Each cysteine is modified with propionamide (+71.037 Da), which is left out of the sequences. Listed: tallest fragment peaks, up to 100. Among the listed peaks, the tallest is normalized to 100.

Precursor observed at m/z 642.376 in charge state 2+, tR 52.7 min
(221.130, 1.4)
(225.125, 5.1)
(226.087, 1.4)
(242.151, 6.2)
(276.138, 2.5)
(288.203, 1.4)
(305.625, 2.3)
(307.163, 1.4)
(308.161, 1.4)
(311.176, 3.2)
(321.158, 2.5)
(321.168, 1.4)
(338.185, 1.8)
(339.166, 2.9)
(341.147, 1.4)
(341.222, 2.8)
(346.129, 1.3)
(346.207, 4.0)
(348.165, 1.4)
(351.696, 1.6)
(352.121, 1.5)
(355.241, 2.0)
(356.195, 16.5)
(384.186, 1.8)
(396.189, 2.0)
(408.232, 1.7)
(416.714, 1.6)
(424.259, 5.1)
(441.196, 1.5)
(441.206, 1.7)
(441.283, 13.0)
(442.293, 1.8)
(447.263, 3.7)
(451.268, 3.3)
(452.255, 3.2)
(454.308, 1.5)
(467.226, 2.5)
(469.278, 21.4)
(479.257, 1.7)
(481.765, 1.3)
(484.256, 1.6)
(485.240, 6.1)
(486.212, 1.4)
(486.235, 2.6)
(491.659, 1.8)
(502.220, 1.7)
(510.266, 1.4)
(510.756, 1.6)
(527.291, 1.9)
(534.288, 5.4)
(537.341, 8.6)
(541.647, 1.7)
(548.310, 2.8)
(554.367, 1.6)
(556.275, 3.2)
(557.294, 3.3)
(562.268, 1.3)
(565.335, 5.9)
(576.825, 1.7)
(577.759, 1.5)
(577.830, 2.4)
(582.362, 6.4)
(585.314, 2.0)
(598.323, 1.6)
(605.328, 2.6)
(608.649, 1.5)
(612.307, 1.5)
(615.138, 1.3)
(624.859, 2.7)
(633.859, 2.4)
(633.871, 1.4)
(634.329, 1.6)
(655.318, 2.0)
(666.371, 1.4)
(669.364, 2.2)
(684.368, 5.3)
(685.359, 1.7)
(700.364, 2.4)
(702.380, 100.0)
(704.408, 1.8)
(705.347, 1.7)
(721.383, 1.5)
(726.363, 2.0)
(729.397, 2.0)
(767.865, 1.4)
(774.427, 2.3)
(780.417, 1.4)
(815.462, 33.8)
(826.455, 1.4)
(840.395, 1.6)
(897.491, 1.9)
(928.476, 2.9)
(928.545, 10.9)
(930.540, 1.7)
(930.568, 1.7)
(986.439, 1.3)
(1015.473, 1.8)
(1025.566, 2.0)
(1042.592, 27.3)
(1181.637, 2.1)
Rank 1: LQNIIPASTGAAK, 0.99
PTMs: none | Matched intensity: 68% | Cleavages seen: 8 of 12 | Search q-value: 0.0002 | Protein match: Glyceraldehyde-3-phosphate dehydrogenase (GAPDH, P04406) | Protein positions: 203-215 | Observed mass: 1282.737 Da | Stretches of unproven order: L1-Q2, G10-K13
Peaks accounted for:
b2-NH3 225.125
b2 242.151
b3-H2O 338.185
b3-NH3 339.166
internal NII 341.222
y4 346.207
y8++ 351.696
b3 356.195
y9++ 408.232
a4 441.283
y5 447.263
b4-H2O 451.268
b4-NH3 452.255
b4 469.278
internal PASTGA 485.240
y6 534.288
a5 554.367
b5-NH3 565.335
y12-H2O++ 576.825
b5 582.362
y7 605.328
precursor-NH3++ 633.859
y8-H2O 684.368
y8-NH3 685.359
y8 702.380
y9 815.462
y10 928.545
y11-NH3 1025.566
y11 1042.592

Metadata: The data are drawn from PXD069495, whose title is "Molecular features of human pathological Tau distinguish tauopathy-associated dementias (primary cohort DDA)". Origin (species): Homo sapiens. Sample conditions: material: cerebral cortex; clinical group: Alzheimer disease; extract: sarkosyl-insoluble fraction. The digest was prepared with trypsin. The experiment used timsTOF Pro as its mass spectrometer.